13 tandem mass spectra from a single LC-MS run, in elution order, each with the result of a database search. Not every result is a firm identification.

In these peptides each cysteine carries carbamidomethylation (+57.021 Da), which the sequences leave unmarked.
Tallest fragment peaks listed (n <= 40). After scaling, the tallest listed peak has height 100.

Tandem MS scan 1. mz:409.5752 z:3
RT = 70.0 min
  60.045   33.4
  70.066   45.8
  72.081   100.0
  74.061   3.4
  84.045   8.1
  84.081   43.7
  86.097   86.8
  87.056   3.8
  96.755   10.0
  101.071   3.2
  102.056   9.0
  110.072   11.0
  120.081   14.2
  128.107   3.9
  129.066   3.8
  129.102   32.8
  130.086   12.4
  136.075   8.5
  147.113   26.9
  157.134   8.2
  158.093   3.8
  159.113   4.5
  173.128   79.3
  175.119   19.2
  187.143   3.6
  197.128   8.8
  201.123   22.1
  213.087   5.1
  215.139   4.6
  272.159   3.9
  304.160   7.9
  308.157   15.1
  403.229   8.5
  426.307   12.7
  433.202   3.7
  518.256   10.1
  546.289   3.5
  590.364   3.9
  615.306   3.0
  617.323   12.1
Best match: KAIIVSPDAGGAK, probability 90%
Molecular formula: C54H95N15O17
Error: +0.6 ppm
Matched intensity: 67%
Peak annotations:
  60.045   33.4 imm. S
  70.066   45.8 imm. P
  72.081   100.0 imm. V
  74.061   3.4 y1++
  84.045   8.1 unknown
  84.081   43.7 imm. K-NH3
  86.097   86.8 imm. L/I
  87.056   3.8 unknown
  96.755   10.0 unknown
  101.071   3.2 int(AG-CO)
  102.056   9.0 unknown
  110.072   11.0 unknown
  120.081   14.2 unknown
  128.107   3.9 unknown
  129.066   3.8 int(AG)
  129.102   32.8 y1-H2O
  130.086   12.4 y1-NH3
  136.075   8.5 unknown
  147.113   26.9 y1
  157.134   8.2 unknown
  158.093   3.8 unknown
  159.113   4.5 unknown
  173.128   79.3 unknown
  175.119   19.2 unknown
  187.143   3.6 unknown
  197.128   8.8 unknown
  201.123   22.1 y2-NH3
  213.087   5.1 int(PD)
  215.139   4.6 unknown
  272.159   3.9 unknown
  304.160   7.9 unknown
  308.157   15.1 y7++
  403.229   8.5 y5
  426.307   12.7 b4
  433.202   3.7 unknown
  518.256   10.1 y6
  546.289   3.5 unknown
  590.364   3.9 unknown
  615.306   3.0 y7
  617.323   12.1 unknown

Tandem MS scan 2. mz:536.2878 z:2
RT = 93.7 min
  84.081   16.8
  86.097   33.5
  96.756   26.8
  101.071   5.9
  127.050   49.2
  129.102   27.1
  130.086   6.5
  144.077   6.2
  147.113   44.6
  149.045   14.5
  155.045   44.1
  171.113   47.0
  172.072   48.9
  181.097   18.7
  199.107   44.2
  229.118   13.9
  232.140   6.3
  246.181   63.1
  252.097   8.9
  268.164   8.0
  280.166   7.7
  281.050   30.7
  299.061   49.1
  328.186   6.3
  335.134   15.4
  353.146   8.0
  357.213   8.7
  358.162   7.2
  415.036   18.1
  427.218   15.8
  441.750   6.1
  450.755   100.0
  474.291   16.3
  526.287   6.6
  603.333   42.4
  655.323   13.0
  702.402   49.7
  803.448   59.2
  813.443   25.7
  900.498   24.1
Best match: GNPTVEVEVK, probability 99%
Molecular formula: C46H78N12O17
Error: +0.2 ppm
Matched intensity: 71%
Peak annotations:
  84.081   16.8 imm. K-NH3
  86.097   33.5 unknown
  96.756   26.8 unknown
  101.071   5.9 unknown
  127.050   49.2 unknown
  129.102   27.1 y1-H2O
  130.086   6.5 y1-NH3
  144.077   6.2 a2
  147.113   44.6 y1
  149.045   14.5 unknown
  155.045   44.1 b2-NH3
  171.113   47.0 int(PT-CO)
  172.072   48.9 b2
  181.097   18.7 int(PT-H2O)
  199.107   44.2 int(PT)
  229.118   13.9 int(VE)
  232.140   6.3 unknown
  246.181   63.1 y2
  252.097   8.9 b3-NH3
  268.164   8.0 unknown
  280.166   7.7 unknown
  281.050   30.7 unknown
  299.061   49.1 unknown
  328.186   6.3 int(VEV)
  335.134   15.4 unknown
  353.146   8.0 b4-NH3
  357.213   8.7 y3-H2O
  358.162   7.2 int(EVE)
  415.036   18.1 unknown
  427.218   15.8 int(PTVE)
  441.750   6.1 y8-H2O++
  450.755   100.0 y8++
  474.291   16.3 y4
  526.287   6.6 int(PTVEV)
  603.333   42.4 y5
  655.323   13.0 unknown
  702.402   49.7 y6
  803.448   59.2 y7
  813.443   25.7 unknown
  900.498   24.1 y8

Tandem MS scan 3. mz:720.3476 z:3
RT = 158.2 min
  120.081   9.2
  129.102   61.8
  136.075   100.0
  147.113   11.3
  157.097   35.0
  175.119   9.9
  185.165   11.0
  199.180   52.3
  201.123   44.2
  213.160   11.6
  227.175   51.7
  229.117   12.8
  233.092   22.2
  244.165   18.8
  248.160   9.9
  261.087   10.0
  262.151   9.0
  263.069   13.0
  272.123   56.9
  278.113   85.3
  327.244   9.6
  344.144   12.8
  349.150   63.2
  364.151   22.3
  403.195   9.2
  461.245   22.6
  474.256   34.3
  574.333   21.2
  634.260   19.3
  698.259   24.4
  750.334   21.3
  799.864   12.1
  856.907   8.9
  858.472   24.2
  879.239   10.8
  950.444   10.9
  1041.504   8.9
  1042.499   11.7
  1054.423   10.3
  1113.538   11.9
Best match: YNAVIVNDDCHGAGVIGATGR, probability 90%
Molecular formula: C90H143N29O31S
Error: -0.7 ppm
Matched intensity: 37%
Peak annotations:
  120.081   9.2 unknown
  129.102   61.8 unknown
  136.075   100.0 imm. Y
  147.113   11.3 unknown
  157.097   35.0 unknown
  175.119   9.9 y1
  185.165   11.0 unknown
  199.180   52.3 unknown
  201.123   44.2 unknown
  213.160   11.6 unknown
  227.175   51.7 unknown
  229.117   12.8 unknown
  233.092   22.2 unknown
  244.165   18.8 unknown
  248.160   9.9 unknown
  261.087   10.0 b2-NH3
  262.151   9.0 unknown
  263.069   13.0 unknown
  272.123   56.9 unknown
  278.113   85.3 b2
  327.244   9.6 unknown
  344.144   12.8 unknown
  349.150   63.2 b3
  364.151   22.3 unknown
  403.195   9.2 unknown
  461.245   22.6 y5
  474.256   34.3 unknown
  574.333   21.2 y6
  634.260   19.3 unknown
  698.259   24.4 unknown
  750.334   21.3 y15++
  799.864   12.1 y16++
  856.907   8.9 unknown
  858.472   24.2 y10
  879.239   10.8 unknown
  950.444   10.9 unknown
  1041.504   8.9 unknown
  1042.499   11.7 unknown
  1054.423   10.3 unknown
  1113.538   11.9 unknown

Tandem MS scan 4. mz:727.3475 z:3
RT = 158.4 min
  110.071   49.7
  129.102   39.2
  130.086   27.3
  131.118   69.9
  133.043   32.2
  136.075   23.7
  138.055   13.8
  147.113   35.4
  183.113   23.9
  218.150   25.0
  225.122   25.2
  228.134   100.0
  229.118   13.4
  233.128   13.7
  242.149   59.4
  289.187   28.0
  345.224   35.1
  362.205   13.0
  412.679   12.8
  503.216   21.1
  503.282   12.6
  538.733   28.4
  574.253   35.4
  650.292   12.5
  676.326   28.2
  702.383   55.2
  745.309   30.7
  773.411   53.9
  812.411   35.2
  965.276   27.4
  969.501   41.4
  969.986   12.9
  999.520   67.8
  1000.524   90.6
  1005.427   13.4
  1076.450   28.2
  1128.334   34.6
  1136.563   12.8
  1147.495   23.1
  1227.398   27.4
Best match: ADRDEASPYAAM(+15.99)LAAQDVAAK, probability 99%
Molecular formula: C91H146N26O34S
Error: -0.4 ppm
Matched intensity: 41%
Peak annotations:
  110.071   49.7 unknown
  129.102   39.2 y1-H2O
  130.086   27.3 y1-NH3
  131.118   69.9 unknown
  133.043   32.2 unknown
  136.075   23.7 imm. Y
  138.055   13.8 unknown
  147.113   35.4 y1
  183.113   23.9 unknown
  218.150   25.0 y2
  225.122   25.2 unknown
  228.134   100.0 unknown
  229.118   13.4 unknown
  233.128   13.7 unknown
  242.149   59.4 int(VAA)
  289.187   28.0 y3
  345.224   35.1 unknown
  362.205   13.0 unknown
  412.679   12.8 b8-H2O++
  503.216   21.1 b9++
  503.282   12.6 y5
  538.733   28.4 b10++
  574.253   35.4 b11++
  650.292   12.5 unknown
  676.326   28.2 unknown
  702.383   55.2 y7
  745.309   30.7 b7
  773.411   53.9 y8
  812.411   35.2 unknown
  965.276   27.4 unknown
  969.501   41.4 unknown
  969.986   12.9 unknown
  999.520   67.8 unknown
  1000.524   90.6 unknown
  1005.427   13.4 b9
  1076.450   28.2 b10
  1128.334   34.6 unknown
  1136.563   12.8 unknown
  1147.495   23.1 b11
  1227.398   27.4 unknown

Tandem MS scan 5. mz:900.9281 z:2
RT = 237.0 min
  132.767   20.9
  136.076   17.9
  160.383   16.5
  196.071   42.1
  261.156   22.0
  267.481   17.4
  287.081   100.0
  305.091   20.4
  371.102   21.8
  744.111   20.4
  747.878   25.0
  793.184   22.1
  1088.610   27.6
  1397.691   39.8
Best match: GCSVPIGVYTEFTENK, probability 60%
Peak annotations:
  132.767   20.9 unknown
  136.076   17.9 imm. Y
  160.383   16.5 unknown
  196.071   42.1 unknown
  261.156   22.0 y2
  267.481   17.4 unknown
  287.081   100.0 b3-H2O
  305.091   20.4 b3
  371.102   21.8 unknown
  744.111   20.4 unknown
  747.878   25.0 unknown
  793.184   22.1 unknown
  1088.610   27.6 unknown
  1397.691   39.8 y12

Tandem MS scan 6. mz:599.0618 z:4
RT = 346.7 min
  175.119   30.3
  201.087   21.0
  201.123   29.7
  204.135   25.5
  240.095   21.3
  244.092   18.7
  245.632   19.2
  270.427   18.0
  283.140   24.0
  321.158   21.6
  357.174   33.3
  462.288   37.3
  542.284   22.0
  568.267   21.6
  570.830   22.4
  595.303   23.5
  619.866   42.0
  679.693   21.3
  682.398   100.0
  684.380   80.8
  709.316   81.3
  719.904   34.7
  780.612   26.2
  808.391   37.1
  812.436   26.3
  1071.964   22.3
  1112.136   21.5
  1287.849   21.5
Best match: QDLPNAMNAAEVTDKLGLHSLR, probability 90%
Molecular formula: C101H169N31O34S
Error: +0.5 ppm
Matched intensity: 58%
Peak annotations:
  175.119   30.3 y1
  201.087   21.0 int(AE)
  201.123   29.7 int(VT)
  204.135   25.5 unknown
  240.095   21.3 unknown
  244.092   18.7 b2
  245.632   19.2 unknown
  270.427   18.0 unknown
  283.140   24.0 int(PNA)
  321.158   21.6 unknown
  357.174   33.3 b3
  462.288   37.3 y8++
  542.284   22.0 unknown
  568.267   21.6 b5
  570.830   22.4 unknown
  595.303   23.5 unknown
  619.866   42.0 y11++
  679.693   21.3 y19+++
  682.398   100.0 y6
  684.380   80.8 y12++
  709.316   81.3 unknown
  719.904   34.7 y13++
  780.612   26.2 unknown
  808.391   37.1 unknown
  812.436   26.3 y15++
  1071.964   22.3 unknown
  1112.136   21.5 unknown
  1287.849   21.5 unknown

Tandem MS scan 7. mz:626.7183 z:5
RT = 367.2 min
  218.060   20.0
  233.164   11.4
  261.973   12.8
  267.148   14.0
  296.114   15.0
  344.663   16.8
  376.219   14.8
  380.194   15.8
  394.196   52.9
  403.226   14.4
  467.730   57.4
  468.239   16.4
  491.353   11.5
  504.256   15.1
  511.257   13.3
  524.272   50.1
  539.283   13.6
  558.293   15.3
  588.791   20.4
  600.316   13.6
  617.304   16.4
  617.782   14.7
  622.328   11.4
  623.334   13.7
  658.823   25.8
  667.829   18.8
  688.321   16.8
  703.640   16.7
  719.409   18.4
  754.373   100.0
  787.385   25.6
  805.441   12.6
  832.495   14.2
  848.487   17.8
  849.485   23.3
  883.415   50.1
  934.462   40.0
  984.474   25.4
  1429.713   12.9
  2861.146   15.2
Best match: ALHDHNVFLEGTLLKPNM(+15.99)VTEGASYQTK, probability 90%
Molecular formula: C138H217N37O44S
Error: -1.6 ppm
Matched intensity: 59%
Peak annotations:
  218.060   20.0 unknown
  233.164   11.4 unknown
  261.973   12.8 unknown
  267.148   14.0 unknown
  296.114   15.0 unknown
  344.663   16.8 b6++
  376.219   14.8 y3
  380.194   15.8 unknown
  394.196   52.9 b7++
  403.226   14.4 unknown
  467.730   57.4 b8++
  468.239   16.4 unknown
  491.353   11.5 unknown
  504.256   15.1 unknown
  511.257   13.3 unknown
  524.272   50.1 b9++
  539.283   13.6 y4
  558.293   15.3 unknown
  588.791   20.4 b10++
  600.316   13.6 unknown
  617.304   16.4 b11++
  617.782   14.7 unknown
  622.328   11.4 unknown
  623.334   13.7 unknown
  658.823   25.8 b12-H2O++
  667.829   18.8 b12++
  688.321   16.8 b6
  703.640   16.7 unknown
  719.409   18.4 unknown
  754.373   100.0 y7
  787.385   25.6 b7
  805.441   12.6 unknown
  832.495   14.2 unknown
  848.487   17.8 unknown
  849.485   23.3 unknown
  883.415   50.1 y8
  934.462   40.0 b8
  984.474   25.4 unknown
  1429.713   12.9 b13-H2O
  2861.146   15.2 unknown

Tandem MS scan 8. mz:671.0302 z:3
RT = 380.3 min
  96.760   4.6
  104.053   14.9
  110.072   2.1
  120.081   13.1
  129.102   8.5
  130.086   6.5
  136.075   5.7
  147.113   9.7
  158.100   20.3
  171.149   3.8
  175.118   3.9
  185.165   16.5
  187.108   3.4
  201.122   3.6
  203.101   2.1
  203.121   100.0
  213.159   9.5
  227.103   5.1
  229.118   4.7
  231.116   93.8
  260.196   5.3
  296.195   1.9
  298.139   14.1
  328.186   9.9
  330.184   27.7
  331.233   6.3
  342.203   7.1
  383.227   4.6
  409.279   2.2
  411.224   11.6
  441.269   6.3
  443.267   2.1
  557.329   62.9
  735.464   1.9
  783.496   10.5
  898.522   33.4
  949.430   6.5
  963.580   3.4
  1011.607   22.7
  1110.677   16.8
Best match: LPVVVGGLLDVDCGEDIIK, probability 90%
Molecular formula: C89H151N21O29S
Error: -1.0 ppm
Matched intensity: 7%
Peak annotations:
  96.760   4.6 unknown
  104.053   14.9 unknown
  110.072   2.1 unknown
  120.081   13.1 unknown
  129.102   8.5 y1-H2O
  130.086   6.5 y1-NH3
  136.075   5.7 unknown
  147.113   9.7 y1
  158.100   20.3 unknown
  171.149   3.8 unknown
  175.118   3.9 unknown
  185.165   16.5 unknown
  187.108   3.4 unknown
  201.122   3.6 unknown
  203.101   2.1 unknown
  203.121   100.0 unknown
  213.159   9.5 unknown
  227.103   5.1 unknown
  229.118   4.7 unknown
  231.116   93.8 unknown
  260.196   5.3 y2
  296.195   1.9 unknown
  298.139   14.1 unknown
  328.186   9.9 unknown
  330.184   27.7 unknown
  331.233   6.3 unknown
  342.203   7.1 unknown
  383.227   4.6 unknown
  409.279   2.2 b4
  411.224   11.6 unknown
  441.269   6.3 unknown
  443.267   2.1 unknown
  557.329   62.9 unknown
  735.464   1.9 b8
  783.496   10.5 unknown
  898.522   33.4 unknown
  949.430   6.5 y8
  963.580   3.4 b10
  1011.607   22.7 unknown
  1110.677   16.8 unknown
Likely co-fragmented peptide: MVVLDLIPEAIK, charge 2, m/z 670.90; its peaks: 231.116 is b2, 330.184 is b3, 331.233 is y3, 443.267 is b4, 557.329 is y5, 783.496 is y7, 898.522 is y8, 1011.607 is y9, 1110.677 is y10

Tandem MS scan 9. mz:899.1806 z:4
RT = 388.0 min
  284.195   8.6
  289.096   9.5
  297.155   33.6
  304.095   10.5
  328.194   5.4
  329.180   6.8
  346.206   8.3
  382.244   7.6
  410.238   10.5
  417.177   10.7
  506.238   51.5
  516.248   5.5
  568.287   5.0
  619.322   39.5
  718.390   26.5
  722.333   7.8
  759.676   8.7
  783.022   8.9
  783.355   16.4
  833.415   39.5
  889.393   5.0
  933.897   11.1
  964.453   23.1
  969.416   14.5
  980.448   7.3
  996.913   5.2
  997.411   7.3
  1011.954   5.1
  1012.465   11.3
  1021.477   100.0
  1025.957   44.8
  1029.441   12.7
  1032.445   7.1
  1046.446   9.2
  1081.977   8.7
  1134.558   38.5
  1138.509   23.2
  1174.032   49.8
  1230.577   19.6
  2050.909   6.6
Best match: AIVDCGFEHPSAVQHECIPQAILGMDVICQAK, probability 90%
Molecular formula: C154H245N43O48S4
Error: -0.1 ppm
Matched intensity: 85%
Peak annotations:
  284.195   8.6 b3
  289.096   9.5 int(CQ)
  297.155   33.6 int(PQA)
  304.095   10.5 int(GMD)
  328.194   5.4 unknown
  329.180   6.8 y3-NH3
  346.206   8.3 y3
  382.244   7.6 unknown
  410.238   10.5 int(IPQA)
  417.177   10.7 int(LGMD)
  506.238   51.5 y4
  516.248   5.5 unknown
  568.287   5.0 unknown
  619.322   39.5 y5
  718.390   26.5 y6
  722.333   7.8 unknown
  759.676   8.7 unknown
  783.022   8.9 b21+++
  783.355   16.4 b21+++ isotope
  833.415   39.5 y7
  889.393   5.0 b16++
  933.897   11.1 unknown
  964.453   23.1 y8
  969.416   14.5 b17++
  980.448   7.3 unknown
  996.913   5.2 unknown
  997.411   7.3 unknown
  1011.954   5.1 unknown
  1012.465   11.3 unknown
  1021.477   100.0 y9
  1025.957   44.8 b18++
  1029.441   12.7 b9
  1032.445   7.1 unknown
  1046.446   9.2 unknown
  1081.977   8.7 unknown
  1134.558   38.5 y10
  1138.509   23.2 b20++
  1174.032   49.8 b21++
  1230.577   19.6 b22++
  2050.909   6.6 b18

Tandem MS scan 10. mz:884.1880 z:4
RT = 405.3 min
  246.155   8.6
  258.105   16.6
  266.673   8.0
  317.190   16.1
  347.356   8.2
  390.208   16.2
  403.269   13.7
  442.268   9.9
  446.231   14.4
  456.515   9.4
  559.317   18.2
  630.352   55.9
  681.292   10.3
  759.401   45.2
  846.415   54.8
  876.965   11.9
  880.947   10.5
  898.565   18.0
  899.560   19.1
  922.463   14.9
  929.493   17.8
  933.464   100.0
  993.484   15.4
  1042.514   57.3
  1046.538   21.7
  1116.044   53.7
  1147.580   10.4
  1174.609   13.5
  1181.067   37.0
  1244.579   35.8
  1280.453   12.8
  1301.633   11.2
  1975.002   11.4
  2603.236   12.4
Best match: KKANVEDFPTCIHLVSDEFEQLSSEALEAAR, probability 90%
Molecular formula: C153H241N41O53S
Error: +2.4 ppm
Matched intensity: 68%
Peak annotations:
  246.155   8.6 y2
  258.105   16.6 int(EQ)
  266.673   8.0 unknown
  317.190   16.1 y3
  347.356   8.2 unknown
  390.208   16.2 unknown
  403.269   13.7 unknown
  442.268   9.9 unknown
  446.231   14.4 y4
  456.515   9.4 unknown
  559.317   18.2 y5
  630.352   55.9 y6
  681.292   10.3 unknown
  759.401   45.2 y7
  846.415   54.8 y8
  876.965   11.9 b15++
  880.947   10.5 unknown
  898.565   18.0 unknown
  899.560   19.1 unknown
  922.463   14.9 unknown
  929.493   17.8 unknown
  933.464   100.0 y9
  993.484   15.4 unknown
  1042.514   57.3 b18++
  1046.538   21.7 y10
  1116.044   53.7 b19++
  1147.580   10.4 unknown
  1174.609   13.5 y11
  1181.067   37.0 unknown
  1244.579   35.8 b21++
  1280.453   12.8 unknown
  1301.633   11.2 y23++
  1975.002   11.4 unknown
  2603.236   12.4 unknown

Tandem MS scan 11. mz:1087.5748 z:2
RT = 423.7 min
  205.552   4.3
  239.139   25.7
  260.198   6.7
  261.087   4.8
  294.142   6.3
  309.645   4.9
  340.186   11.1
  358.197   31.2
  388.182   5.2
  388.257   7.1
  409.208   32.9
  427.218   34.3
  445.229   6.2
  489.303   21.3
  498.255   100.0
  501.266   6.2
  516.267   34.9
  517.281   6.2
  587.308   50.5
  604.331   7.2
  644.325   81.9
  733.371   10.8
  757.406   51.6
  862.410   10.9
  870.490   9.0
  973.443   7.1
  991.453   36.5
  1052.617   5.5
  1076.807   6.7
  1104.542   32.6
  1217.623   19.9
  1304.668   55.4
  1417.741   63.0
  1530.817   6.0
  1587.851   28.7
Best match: (+42.01)-TLTSAAGIISLLEEEDTQLK, probability 99%
Molecular formula: C94H160N22O36
Error: -0.7 ppm
Matched intensity: 90%
Peak annotations:
  205.552   4.3 unknown
  239.139   25.7 b2-H2O
  260.198   6.7 y2
  261.087   4.8 unknown
  294.142   6.3 unknown
  309.645   4.9 unknown
  340.186   11.1 b3-H2O
  358.197   31.2 b3
  388.182   5.2 unknown
  388.257   7.1 y3
  409.208   32.9 unknown
  427.218   34.3 b4-H2O
  445.229   6.2 b4
  489.303   21.3 y4
  498.255   100.0 b5-H2O
  501.266   6.2 unknown
  516.267   34.9 b5
  517.281   6.2 unknown
  587.308   50.5 b6
  604.331   7.2 y5
  644.325   81.9 b7
  733.371   10.8 y6
  757.406   51.6 b8
  862.410   10.9 y7
  870.490   9.0 b9
  973.443   7.1 y8-H2O
  991.453   36.5 y8
  1052.617   5.5 unknown
  1076.807   6.7 unknown
  1104.542   32.6 y9
  1217.623   19.9 y10
  1304.668   55.4 y11
  1417.741   63.0 y12
  1530.817   6.0 y13
  1587.851   28.7 y14

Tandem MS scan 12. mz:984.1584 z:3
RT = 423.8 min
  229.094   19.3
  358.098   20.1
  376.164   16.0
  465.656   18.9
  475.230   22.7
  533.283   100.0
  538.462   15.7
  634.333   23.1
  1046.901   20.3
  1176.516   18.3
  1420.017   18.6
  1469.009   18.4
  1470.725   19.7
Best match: NNFVLDDVQLLILDEADEM(+15.99)LTPNFR, probability 60%
Peak annotations:
  229.094   19.3 b2
  358.098   20.1 unknown
  376.164   16.0 b3
  465.656   18.9 unknown
  475.230   22.7 b4
  533.283   100.0 y4
  538.462   15.7 unknown
  634.333   23.1 y5
  1046.901   20.3 unknown
  1176.516   18.3 unknown
  1420.017   18.6 unknown
  1469.009   18.4 unknown
  1470.725   19.7 unknown

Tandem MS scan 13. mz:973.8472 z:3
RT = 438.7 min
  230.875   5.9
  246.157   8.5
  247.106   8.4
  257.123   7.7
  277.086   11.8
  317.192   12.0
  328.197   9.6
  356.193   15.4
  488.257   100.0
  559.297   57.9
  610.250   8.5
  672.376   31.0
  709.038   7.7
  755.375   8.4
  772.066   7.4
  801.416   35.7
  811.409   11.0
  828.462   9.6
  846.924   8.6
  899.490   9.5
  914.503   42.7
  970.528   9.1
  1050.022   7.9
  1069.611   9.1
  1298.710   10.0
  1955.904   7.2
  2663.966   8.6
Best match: VGAGAPVYLAAVM(+15.99)EYLAAEILELAGNAAR, probability 90%
Molecular formula: C131H211N33O40S
Error: -0.5 ppm
Matched intensity: 81%
Peak annotations:
  230.875   5.9 unknown
  246.157   8.5 y2
  247.106   8.4 unknown
  257.123   7.7 int(NAA)
  277.086   11.8 int(M(+15.99)E)
  317.192   12.0 y3
  328.197   9.6 a5
  356.193   15.4 b5
  488.257   100.0 y5
  559.297   57.9 y6
  610.250   8.5 unknown
  672.376   31.0 y7
  709.038   7.7 unknown
  755.375   8.4 unknown
  772.066   7.4 unknown
  801.416   35.7 y8
  811.409   11.0 unknown
  828.462   9.6 b9
  846.924   8.6 unknown
  899.490   9.5 b10
  914.503   42.7 y9
  970.528   9.1 b11
  1050.022   7.9 unknown
  1069.611   9.1 b12
  1298.710   10.0 y13
  1955.904   7.2 unknown
  2663.966   8.6 unknown

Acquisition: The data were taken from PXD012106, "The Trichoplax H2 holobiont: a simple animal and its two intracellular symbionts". The analysed material came from Trichoplax sp. H2. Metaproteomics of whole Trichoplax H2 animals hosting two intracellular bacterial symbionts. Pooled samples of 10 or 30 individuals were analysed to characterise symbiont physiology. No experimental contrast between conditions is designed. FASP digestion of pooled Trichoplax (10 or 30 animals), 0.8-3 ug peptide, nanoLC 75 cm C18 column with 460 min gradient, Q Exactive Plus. Recorded for this sample: material: whole animals. Enzyme: trypsin. Fragmentation method: HCD.